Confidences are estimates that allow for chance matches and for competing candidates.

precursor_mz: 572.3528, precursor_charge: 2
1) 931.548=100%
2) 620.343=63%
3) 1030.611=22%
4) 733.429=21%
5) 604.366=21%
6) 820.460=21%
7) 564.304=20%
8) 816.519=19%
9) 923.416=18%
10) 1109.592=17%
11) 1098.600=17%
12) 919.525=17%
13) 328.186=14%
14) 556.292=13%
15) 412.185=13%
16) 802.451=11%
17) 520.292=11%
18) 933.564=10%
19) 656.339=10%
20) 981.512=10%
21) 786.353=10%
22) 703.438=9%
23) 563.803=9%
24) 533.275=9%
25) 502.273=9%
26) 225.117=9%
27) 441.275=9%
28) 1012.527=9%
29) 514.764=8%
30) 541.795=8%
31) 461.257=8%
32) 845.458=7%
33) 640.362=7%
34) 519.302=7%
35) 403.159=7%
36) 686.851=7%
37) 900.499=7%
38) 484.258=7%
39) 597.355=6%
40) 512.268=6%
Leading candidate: IVDLVSELKK
ID confidence: confident, 99%
Backbone bonds with an ion: 5 of 9
Precursor neutral mass: 1142.691 Da
Order not fixed by the main ion series: S6-K10
Assigned peaks:
m/z 604.366: y5
m/z 703.438: y6
m/z 816.519: y7
m/z 931.548: y8
m/z 1030.611: y9
m/z 328.186: b3
m/z 441.275: b4

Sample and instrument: The sample material stems from Homo sapiens. Digestion of the proteins employed trypsin. The mass spectrometer used for acquisition was maXis.